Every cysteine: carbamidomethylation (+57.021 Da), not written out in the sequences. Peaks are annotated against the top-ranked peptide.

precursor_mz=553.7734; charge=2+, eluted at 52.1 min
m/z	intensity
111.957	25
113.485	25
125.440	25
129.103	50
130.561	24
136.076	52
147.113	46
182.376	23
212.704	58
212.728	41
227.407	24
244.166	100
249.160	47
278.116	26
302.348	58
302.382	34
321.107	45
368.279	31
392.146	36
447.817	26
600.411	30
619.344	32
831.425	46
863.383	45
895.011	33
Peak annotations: 129.103 [y1-18]; 136.076 [Imm-Y]; 147.113 [y1]; 244.166 [y2]; 321.107 [b2]; 392.146 [b3]; 863.383 [b7]
Top hit: [Formyl]-YEALDKDPK
Match probability: 85%
Formula: C49H75N11O18 | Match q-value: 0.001 | Taxon: Saccharomyces cerevisiae | Measured neutral mass: 1105.532 Da

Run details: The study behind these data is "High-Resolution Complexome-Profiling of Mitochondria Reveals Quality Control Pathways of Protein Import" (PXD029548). Sample species: Saccharomyces cerevisiae. Mitochondria (1 mg) isolated by differential centrifugation, solubilised in 1% digitonin, separated by blue native gradient PAGE, cryo-sliced (300 µm); slices digested and analysed by LC-MS/MS on an Orbitrap Exploris 480. Enzyme used for proteolysis: trypsin. Spectra were acquired on Orbitrap Exploris 480.